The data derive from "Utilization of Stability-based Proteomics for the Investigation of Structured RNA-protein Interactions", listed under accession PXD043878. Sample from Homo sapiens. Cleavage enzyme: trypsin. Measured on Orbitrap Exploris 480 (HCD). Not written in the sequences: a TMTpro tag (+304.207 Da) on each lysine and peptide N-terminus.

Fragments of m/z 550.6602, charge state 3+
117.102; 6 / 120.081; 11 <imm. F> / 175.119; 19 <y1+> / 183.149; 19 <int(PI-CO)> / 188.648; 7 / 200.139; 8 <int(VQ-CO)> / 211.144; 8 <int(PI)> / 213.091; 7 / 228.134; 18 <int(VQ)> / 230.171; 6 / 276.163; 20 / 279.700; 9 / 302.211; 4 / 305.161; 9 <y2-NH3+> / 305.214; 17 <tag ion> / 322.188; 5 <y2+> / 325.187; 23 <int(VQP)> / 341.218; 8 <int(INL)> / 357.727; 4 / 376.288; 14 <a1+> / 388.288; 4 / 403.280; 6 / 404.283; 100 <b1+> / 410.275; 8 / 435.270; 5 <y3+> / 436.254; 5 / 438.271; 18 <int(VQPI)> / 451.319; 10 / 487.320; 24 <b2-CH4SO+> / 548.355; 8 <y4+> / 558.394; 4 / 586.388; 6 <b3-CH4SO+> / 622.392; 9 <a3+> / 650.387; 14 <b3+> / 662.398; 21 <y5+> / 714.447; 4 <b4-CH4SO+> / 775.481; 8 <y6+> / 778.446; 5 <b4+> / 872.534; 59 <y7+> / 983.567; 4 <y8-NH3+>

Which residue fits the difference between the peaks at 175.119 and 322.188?
Taking the difference yields 147.069, in agreement with phenylalanine (F), residue mass 147.068.

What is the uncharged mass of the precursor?
Mass (neutral) 1648.959 Da, computed as (m/z − 1.00728) × 3.

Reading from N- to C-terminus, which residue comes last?
Arginine, symbol R.

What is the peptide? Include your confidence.
VM(ox)VQPINLIFR
How sure: confident, 99%
Alternative assignments: none found